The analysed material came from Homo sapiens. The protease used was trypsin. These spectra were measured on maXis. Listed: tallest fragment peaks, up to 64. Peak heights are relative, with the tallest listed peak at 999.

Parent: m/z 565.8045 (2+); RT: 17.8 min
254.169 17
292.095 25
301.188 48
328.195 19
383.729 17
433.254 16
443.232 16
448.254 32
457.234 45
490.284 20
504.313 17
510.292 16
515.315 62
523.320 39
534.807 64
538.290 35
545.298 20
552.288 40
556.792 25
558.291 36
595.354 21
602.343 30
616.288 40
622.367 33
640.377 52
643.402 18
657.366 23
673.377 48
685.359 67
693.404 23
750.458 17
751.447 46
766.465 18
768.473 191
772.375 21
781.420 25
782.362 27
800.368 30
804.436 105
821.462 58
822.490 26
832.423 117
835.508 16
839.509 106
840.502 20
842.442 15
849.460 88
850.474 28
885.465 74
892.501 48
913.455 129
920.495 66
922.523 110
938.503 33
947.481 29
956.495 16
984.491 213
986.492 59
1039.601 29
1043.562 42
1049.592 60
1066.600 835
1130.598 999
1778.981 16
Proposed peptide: SGM[Oxidation]APRPSLAK
Estimated confidence: secure, 99%
Other candidates: none in contention
PTMs: oxidation on M3
Elemental formula: C47H83N15O15S
Calculated monoisotopic mass: 1129.5914 Da
Precursor mass error: +2.7 ppm
Explained intensity: 50%
Protein match: Vitronectin (VTN, P04004)
Taxon: Homo sapiens
Neutral mass: 1129.594 Da
Specificity: one end was not made by the enzyme
Labelled peaks:
* 292.095 = b3
* 457.234 = b9++
* 515.315 = y5
* 552.288 = b6-CH4SO
* 556.792 = p-H2O++
* 616.288 = b6
* 622.367 = PRPSLA internal
* 750.458 = y7-H2O
* 751.447 = y7-NH3
* 768.473 = y7
* 772.375 = a8
* 782.362 = b8-H2O
* 800.368 = b8
* 822.490 = y8-NH3
* 839.509 = y8
* 849.460 = b9-CH4SO
* 885.465 = a9
* 913.455 = b9
* 920.495 = b10-CH4SO
* 956.495 = a10
* 984.491 = b10
* 1043.562 = y10
* 1130.598 = p